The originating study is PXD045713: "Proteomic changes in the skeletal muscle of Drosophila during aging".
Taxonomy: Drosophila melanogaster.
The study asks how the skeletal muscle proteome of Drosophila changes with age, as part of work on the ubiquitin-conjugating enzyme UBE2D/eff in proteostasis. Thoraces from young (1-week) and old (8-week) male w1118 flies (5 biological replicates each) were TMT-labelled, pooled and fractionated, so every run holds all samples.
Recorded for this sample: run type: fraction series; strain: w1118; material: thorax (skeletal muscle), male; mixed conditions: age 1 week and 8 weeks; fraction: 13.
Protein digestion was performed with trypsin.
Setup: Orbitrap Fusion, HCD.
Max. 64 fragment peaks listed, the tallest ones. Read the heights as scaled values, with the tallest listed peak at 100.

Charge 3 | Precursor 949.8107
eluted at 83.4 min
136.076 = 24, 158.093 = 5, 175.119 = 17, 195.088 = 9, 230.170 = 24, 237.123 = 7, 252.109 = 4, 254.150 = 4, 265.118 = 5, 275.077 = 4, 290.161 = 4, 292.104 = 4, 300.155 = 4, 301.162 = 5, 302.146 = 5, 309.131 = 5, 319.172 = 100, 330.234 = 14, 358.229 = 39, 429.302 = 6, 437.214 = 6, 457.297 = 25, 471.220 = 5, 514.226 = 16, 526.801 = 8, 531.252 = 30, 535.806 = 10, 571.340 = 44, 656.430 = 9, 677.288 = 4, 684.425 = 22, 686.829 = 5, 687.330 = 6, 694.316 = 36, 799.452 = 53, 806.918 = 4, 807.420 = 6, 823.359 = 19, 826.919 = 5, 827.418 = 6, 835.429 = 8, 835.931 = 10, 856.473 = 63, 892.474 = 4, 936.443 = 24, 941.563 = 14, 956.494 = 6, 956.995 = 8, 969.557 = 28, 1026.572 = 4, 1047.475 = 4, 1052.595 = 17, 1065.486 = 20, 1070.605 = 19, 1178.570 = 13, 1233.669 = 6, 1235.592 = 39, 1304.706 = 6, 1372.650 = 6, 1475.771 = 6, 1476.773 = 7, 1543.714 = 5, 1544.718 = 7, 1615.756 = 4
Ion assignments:
m/z 136.076: Y immonium
m/z 158.093: y1-NH3
m/z 175.119: y1
m/z 195.088: internal HG
m/z 230.170: cleaved tag
m/z 237.123: internal TY-CO
m/z 252.109: internal NH
m/z 265.118: internal TY
m/z 300.155: internal GLE
m/z 301.162: y3-H2O
m/z 302.146: y3-NH3
m/z 309.131: internal GNH
m/z 319.172: y3
m/z 330.234: a1
m/z 358.229: b1
m/z 429.302: a2
m/z 437.214: internal HGLE
m/z 457.297: b2
m/z 514.226: y5-NH3
m/z 531.252: y5
m/z 571.340: b3
m/z 656.430: a4
m/z 677.288: y6-NH3
m/z 684.425: b4
m/z 686.829: y12 2+
m/z 687.330: y12 2+ isotope
m/z 694.316: y6
m/z 799.452: b5
m/z 806.918: b13 2+
m/z 807.420: b13 2+ isotope
m/z 823.359: y7
m/z 826.919: b14-NH3 2+
m/z 827.418: b14-NH3 2+ isotope
m/z 835.429: b14 2+
m/z 835.931: b14 2+ isotope
m/z 856.473: b6
m/z 936.443: y8
m/z 941.563: a7
m/z 956.494: b16 2+
m/z 956.995: b16 2+ isotope
m/z 969.557: b7
m/z 1047.475: y9-H2O
m/z 1052.595: b8-H2O
m/z 1065.486: y9
m/z 1070.605: b8
m/z 1178.570: y10
m/z 1233.669: b9
m/z 1235.592: y11
m/z 1304.706: b10
m/z 1372.650: y12
m/z 1475.771: b12
m/z 1476.773: b12 isotope
m/z 1543.714: y14
m/z 1544.718: y14 isotope
Sequence: [+229.1629]-QVNIDGITYAGNHGLEIEYPDGSR (0.99)
PTMs: a TMT 6/10/11-plex tag on the N-terminus; Molecular formula: C121[13C]4H192N33[15N]O42; Intensity explained: 94%; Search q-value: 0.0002; Measured neutral mass: 2846.410 Da; Order taken from the database: G11-N12, P20-D21, G22-S23